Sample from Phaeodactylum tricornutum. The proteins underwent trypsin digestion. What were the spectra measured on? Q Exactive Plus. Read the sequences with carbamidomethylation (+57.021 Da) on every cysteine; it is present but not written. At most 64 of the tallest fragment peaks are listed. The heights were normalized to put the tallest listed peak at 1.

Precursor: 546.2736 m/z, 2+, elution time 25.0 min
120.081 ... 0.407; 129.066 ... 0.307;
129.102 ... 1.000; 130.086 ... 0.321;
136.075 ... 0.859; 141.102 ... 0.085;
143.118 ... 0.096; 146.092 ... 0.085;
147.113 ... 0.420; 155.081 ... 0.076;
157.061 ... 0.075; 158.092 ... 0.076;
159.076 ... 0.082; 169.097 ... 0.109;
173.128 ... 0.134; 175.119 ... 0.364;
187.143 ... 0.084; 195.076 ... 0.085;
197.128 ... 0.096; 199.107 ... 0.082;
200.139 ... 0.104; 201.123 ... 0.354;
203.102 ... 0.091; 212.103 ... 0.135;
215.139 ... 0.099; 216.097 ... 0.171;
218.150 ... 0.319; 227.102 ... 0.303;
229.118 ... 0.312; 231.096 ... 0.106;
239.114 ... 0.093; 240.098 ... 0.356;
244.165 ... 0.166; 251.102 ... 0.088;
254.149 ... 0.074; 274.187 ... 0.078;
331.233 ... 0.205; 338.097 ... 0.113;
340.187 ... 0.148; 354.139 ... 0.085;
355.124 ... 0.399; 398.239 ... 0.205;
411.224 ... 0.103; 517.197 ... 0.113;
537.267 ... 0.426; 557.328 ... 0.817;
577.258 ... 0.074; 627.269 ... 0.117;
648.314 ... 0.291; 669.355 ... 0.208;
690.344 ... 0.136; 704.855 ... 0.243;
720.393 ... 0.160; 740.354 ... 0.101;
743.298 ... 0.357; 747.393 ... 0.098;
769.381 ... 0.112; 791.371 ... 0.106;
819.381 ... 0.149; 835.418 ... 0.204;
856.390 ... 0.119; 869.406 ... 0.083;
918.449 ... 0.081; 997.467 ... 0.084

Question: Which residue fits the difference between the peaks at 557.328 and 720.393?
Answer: The separation is 163.065, consistent with tyrosine (Y) at residue mass 163.063.

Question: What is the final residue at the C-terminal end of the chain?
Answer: That is lysine (K).

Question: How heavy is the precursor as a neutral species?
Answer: Result 1090.533 Da; calc: (m/z − 1.00728) × 2.

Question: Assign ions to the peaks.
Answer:
129.102	y1-H2O
136.075	immonium Y
557.328	y5
537.267	precursor-H2O++
147.113	y1
355.124	b3-NH3
743.298	b6-H2O
240.098	b2-NH3
201.123	y2-NH3
130.086	y1-NH3
218.150	y2
227.102	internal PE
331.233	y3
835.418	y7
720.393	y6
340.187	internal PEI
856.390	b7-H2O
200.139	y2-H2O
411.224	internal PEIA
239.114	b2-H2O
354.139	b3-H2O
199.107	internal PE-CO

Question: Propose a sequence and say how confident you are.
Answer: QQDYPEIAK
Est. probability: 99%
Alternative assignments: none